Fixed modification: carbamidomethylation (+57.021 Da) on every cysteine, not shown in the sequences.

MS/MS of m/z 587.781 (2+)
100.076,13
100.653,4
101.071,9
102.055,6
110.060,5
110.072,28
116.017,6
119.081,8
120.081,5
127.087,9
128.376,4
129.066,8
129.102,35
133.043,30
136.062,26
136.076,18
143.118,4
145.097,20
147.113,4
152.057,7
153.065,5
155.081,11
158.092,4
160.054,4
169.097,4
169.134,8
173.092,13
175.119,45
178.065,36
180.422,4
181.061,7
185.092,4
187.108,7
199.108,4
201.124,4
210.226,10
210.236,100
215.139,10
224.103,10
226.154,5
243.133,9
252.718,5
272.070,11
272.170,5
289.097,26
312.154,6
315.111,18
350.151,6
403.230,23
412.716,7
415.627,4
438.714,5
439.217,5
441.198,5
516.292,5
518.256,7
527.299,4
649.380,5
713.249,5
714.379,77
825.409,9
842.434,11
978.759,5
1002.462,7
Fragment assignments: 175.119 y1, 403.230 y3, 518.256 y4, 714.379 y6, 842.434 y7, 1002.462 y8, 173.092 b2, 158.092 y1-NH3, 825.409 y7-NH3, 412.716 y7-H2O++, 155.081 b2-H2O, 315.111 b3-H2O, 145.097 a2, 312.154 internal PVD, 101.071 immonium Q, 102.055 immonium E, 133.043 immonium C(cam)
Possible identities:
  ATCQPVDVER | almost certain
PTMs: only the fixed ones
Explained intensity: 37%
Bond coverage: 6 of 9
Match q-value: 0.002
Order not shown by the fragments: A1-T2, P5-V6, V8-E9

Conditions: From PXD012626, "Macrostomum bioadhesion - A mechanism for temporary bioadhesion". Source species: Macrostomum lignano. The sample: strain: DV1. Digestion enzyme: trypsin. Setup: Q Exactive, HCD.